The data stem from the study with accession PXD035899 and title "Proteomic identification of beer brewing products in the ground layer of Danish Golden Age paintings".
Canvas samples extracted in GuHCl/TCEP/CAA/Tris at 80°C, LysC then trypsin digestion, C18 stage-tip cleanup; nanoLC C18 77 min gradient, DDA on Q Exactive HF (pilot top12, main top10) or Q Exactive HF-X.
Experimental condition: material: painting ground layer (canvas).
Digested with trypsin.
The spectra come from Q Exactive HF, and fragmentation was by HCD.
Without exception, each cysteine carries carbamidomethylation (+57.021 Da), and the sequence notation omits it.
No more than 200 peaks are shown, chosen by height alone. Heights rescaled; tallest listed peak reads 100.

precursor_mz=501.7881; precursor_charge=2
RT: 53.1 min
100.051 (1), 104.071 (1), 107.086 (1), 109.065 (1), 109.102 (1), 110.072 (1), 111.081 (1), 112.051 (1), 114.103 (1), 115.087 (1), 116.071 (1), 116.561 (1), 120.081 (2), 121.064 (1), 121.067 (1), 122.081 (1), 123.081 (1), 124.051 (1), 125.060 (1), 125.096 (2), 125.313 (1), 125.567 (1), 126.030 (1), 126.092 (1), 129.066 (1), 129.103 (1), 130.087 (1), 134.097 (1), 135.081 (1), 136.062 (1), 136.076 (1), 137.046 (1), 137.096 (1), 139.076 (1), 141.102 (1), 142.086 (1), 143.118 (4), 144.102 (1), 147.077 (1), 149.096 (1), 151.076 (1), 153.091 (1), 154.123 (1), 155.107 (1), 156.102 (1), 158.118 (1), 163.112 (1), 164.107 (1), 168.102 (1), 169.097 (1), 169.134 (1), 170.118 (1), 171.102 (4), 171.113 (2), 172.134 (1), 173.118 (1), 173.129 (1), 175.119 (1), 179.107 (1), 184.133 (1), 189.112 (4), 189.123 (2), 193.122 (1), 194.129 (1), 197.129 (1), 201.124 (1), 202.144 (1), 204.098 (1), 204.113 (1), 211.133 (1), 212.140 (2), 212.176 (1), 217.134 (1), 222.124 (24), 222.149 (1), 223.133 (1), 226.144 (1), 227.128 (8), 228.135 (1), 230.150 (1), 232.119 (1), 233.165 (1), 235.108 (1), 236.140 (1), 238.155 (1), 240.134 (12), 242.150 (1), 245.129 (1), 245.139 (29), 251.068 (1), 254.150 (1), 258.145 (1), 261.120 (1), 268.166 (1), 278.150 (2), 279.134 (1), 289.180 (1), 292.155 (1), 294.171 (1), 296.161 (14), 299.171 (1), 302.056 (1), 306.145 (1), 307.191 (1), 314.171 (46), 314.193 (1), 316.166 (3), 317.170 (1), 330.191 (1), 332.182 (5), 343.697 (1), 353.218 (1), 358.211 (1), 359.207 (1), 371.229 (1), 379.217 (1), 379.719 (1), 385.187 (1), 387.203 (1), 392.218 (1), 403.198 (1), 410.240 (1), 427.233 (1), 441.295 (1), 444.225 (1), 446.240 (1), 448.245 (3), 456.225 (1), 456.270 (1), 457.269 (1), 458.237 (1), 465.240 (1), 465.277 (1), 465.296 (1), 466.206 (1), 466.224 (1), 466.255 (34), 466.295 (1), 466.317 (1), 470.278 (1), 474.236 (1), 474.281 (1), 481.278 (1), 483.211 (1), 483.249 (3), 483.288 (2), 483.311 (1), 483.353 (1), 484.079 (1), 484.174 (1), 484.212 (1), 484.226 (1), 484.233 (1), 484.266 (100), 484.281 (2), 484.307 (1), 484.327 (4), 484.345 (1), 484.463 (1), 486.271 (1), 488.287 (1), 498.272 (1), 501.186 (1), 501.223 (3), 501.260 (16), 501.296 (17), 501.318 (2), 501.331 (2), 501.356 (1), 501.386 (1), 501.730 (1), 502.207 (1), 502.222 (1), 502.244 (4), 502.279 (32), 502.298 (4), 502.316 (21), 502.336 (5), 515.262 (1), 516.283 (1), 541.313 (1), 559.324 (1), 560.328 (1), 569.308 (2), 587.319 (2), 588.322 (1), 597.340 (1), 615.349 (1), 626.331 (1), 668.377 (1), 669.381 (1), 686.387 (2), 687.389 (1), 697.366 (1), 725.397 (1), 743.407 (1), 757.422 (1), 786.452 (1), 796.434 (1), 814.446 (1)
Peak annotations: 189.123 = y(2) +IG; 169.097 = b(2) +AP; 316.166 = b(3) +F; 387.203 = b(4) +A; 474.236 = b(5) +S; 587.319 = b(6) +I; 686.387 = b(7) +V; 757.422 = b(8) +A; 814.446 = b(9) +G; 171.113 = y(2)-H2O; 228.135 = y(3)-H2O; 299.171 = y(4)-H2O; 456.225 = b(5)-H2O; 569.308 = b(6)-H2O; 668.377 = b(7)-H2O; 796.434 = b(9)-H2O; 141.102 = a(2); 359.207 = a(4); 446.240 = a(5); 559.324 = a(6); 786.452 = a(9); 120.081 = imm. F; 317.170 = b(3) iso1; 560.328 = a(6) iso1; 588.322 = b(6) iso1; 669.381 = b(7)-H2O iso1; 687.389 = b(7) iso1
First choice: APFASIVAGIG (likely, 80%)